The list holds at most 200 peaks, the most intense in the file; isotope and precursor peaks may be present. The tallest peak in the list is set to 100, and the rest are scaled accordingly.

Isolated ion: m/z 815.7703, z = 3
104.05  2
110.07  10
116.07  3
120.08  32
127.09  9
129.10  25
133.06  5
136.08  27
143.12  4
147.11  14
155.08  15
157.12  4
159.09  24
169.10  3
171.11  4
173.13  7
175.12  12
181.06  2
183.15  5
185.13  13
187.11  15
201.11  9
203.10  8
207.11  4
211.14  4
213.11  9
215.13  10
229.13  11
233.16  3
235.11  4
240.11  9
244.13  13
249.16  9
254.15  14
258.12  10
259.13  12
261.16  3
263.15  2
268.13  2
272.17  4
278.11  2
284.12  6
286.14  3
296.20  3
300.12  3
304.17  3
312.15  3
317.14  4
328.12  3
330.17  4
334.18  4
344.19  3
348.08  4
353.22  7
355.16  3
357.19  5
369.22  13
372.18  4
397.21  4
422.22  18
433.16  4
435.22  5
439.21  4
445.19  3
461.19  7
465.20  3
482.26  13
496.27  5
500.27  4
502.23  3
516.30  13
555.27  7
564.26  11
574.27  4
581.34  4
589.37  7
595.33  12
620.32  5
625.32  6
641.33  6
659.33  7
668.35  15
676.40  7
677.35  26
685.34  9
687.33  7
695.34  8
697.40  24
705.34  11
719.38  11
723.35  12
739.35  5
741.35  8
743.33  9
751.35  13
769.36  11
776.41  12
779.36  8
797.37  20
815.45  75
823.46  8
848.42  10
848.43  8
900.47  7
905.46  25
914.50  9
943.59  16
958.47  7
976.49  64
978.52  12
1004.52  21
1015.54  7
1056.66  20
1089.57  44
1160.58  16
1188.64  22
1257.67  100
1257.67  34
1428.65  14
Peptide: ANHVPTVEQLVPGVVEVLEGSGSK
Match confidence: 0.99
PTMs: none
Chemical formula: C107H177N29O36
Calculated monoisotopic mass: 2444.2911 Da
Matched intensity: 34%
Cleavages seen: 13 of 23
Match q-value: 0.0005
Cleavage: one end was not made by the enzyme
Residues the ladder does not order: A1-V4, P5-T6, P12-V14, G20-K24
Matched peaks:
immonium H: 110.07
b4-NH3²⁺: 203.10
int(VPG): 254.15
y7-H2O²⁺: 330.17
int(VPGV): 353.22
b4: 422.22
y5: 435.22
int(PGVVE): 482.26
b5-NH3: 502.23
int(PTVEQ): 555.27
y6: 564.26
b6: 620.32
y7-H2O: 659.33
y7: 677.35
b7: 719.38
y8: 776.41
b8: 848.42
y9: 905.46
b9-H2O: 958.47
b9: 976.49
y10: 1004.52
b10: 1089.57
b11: 1188.64
y13: 1257.67

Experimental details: Digestion protease: trypsin.